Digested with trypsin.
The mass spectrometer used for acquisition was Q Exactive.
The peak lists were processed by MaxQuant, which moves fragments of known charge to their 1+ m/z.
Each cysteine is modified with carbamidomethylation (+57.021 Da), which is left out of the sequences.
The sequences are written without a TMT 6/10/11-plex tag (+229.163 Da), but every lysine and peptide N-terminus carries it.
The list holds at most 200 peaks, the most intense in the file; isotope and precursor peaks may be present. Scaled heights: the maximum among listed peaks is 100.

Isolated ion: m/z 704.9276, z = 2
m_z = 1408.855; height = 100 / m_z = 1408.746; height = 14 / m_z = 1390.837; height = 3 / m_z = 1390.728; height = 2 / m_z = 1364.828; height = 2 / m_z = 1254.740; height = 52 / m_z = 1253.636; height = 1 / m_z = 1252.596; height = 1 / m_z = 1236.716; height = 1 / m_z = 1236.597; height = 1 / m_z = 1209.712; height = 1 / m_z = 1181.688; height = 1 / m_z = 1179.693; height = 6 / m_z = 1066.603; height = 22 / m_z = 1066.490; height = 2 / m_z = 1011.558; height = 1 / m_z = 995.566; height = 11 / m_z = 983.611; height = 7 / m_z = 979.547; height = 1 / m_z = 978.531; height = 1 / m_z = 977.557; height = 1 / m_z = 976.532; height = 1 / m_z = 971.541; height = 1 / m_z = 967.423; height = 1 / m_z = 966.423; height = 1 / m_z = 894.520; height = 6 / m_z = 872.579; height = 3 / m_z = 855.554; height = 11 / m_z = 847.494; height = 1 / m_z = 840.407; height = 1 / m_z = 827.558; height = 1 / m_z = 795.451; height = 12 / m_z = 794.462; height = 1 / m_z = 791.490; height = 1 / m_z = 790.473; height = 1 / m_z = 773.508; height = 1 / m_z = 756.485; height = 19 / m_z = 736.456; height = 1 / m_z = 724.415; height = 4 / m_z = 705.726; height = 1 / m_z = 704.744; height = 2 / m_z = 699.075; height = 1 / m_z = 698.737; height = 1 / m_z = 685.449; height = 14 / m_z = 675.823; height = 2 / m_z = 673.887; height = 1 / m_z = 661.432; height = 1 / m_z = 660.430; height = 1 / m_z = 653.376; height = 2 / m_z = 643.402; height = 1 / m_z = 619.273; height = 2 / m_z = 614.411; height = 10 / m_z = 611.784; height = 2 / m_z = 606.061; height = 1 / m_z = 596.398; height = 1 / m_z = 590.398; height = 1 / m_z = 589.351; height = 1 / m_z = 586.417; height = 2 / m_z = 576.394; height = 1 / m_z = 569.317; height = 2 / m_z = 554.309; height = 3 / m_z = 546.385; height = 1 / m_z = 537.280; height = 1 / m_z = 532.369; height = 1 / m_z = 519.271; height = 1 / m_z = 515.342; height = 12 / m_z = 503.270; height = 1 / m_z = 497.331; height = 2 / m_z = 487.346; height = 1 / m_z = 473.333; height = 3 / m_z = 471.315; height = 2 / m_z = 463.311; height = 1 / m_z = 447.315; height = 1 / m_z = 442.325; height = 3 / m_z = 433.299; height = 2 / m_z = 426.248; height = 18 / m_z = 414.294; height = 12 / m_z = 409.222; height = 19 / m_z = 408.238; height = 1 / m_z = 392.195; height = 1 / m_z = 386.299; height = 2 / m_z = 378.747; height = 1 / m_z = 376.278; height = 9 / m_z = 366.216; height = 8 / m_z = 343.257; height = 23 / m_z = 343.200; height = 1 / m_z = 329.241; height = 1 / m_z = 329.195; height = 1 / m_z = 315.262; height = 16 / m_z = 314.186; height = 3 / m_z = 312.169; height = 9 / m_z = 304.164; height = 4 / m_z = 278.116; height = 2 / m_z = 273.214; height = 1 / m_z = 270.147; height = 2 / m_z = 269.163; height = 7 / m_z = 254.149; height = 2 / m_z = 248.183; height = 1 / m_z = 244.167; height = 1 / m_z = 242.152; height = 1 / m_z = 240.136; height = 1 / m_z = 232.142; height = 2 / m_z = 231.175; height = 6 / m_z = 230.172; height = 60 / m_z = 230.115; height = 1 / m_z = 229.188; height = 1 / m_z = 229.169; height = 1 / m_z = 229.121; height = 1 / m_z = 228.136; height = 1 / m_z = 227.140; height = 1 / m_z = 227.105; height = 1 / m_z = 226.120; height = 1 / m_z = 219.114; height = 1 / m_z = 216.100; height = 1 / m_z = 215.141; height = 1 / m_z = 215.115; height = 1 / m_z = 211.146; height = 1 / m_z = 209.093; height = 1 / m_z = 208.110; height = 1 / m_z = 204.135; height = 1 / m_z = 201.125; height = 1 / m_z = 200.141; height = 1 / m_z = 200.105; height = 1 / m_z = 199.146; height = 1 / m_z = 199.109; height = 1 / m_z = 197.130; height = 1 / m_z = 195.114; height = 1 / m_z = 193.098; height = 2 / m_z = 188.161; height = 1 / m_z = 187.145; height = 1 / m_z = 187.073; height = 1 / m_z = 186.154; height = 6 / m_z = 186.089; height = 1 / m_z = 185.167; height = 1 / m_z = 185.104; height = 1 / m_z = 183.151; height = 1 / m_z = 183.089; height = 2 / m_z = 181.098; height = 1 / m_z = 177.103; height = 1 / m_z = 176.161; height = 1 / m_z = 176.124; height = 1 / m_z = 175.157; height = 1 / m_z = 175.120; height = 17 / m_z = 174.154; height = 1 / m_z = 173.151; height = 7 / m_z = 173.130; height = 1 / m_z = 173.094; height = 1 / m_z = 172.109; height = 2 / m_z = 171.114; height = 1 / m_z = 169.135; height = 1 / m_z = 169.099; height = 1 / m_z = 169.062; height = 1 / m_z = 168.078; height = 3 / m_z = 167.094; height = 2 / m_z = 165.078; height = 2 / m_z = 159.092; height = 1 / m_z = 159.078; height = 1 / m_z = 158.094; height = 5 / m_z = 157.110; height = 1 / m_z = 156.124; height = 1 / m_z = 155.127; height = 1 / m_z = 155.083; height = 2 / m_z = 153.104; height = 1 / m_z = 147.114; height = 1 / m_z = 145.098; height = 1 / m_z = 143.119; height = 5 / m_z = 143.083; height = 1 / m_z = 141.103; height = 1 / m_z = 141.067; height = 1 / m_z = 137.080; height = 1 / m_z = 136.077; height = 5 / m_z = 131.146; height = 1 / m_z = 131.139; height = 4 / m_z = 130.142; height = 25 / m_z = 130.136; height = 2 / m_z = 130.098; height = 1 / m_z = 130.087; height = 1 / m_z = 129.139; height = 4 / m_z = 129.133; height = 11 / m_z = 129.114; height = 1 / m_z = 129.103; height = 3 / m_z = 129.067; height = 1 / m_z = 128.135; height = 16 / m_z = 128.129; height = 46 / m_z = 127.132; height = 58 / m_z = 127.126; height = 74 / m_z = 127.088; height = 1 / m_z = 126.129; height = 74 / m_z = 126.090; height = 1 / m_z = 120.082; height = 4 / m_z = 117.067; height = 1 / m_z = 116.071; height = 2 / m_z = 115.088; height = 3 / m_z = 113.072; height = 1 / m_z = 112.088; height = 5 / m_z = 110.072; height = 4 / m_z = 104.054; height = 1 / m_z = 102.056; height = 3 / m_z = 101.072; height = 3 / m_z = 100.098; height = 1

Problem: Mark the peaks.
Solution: 175.120 (y1 +R) | 232.142 (y2 +G) | 329.195 (y3 +P) | 426.248 (y4 +P) | 554.309 (y5 +Q) | 653.376 (y6 +V) | 724.415 (y7 +A) | 795.451 (y8 +A) | 894.520 (y9 +V) | 995.566 (y10 +T) | 1066.603 (y11 +A) | 343.257 (b1 +L) | 414.294 (b2 +A) | 515.342 (b3 +T) | 614.411 (b4 +V) | 685.449 (b5 +A) | 756.485 (b6 +A) | 855.554 (b7 +V) | 983.611 (b8 +Q) | 157.110 (y1-H2O) | 158.094 (y1-NH3) | 215.115 (y2-NH3) | 312.169 (y3-NH3) | 408.238 (y4-H2O) | 409.222 (y4-NH3) | 537.280 (y5-NH3) | 977.557 (y10-H2O) | 497.331 (b3-H2O) | 596.398 (b4-H2O) | 315.262 (a1) | 386.299 (a2) | 487.346 (a3) | 586.417 (a4) | 827.558 (a7) | 1408.855 (precursor) | 242.152 (internal-VAA) | 343.200 (internal-ATVA) | 101.072 (immonium Q) | 112.088 (immonium R-NH3) | 129.114 (immonium R) | 230.172 (tag ion) | 126.129 (tag reporter) | 127.126 (tag reporter) | 127.132 (tag reporter) | 128.129 (tag reporter) | 128.135 (tag reporter) | 129.133 (tag reporter) | 129.139 (tag reporter) | 130.136 (tag reporter) | 130.142 (tag reporter) | 131.139 (tag reporter) | 131.146 (tag reporter) | 176.124 (y1 iso1) | 231.175 (tag ion iso1)

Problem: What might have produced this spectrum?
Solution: LATVAAVQPPGR [almost certain, 99%]

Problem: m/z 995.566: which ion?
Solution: The ion observed at m/z 995.566 is y10. It represents the last 10 residues (TVAAVQPPGR), charge 1+.

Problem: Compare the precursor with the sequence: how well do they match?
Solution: Using the theoretical m/z of 704.9273, one obtains an error of +0.4 ppm.

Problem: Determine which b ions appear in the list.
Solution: b1, b2, b3, b4, b5, b6, b7 and b8.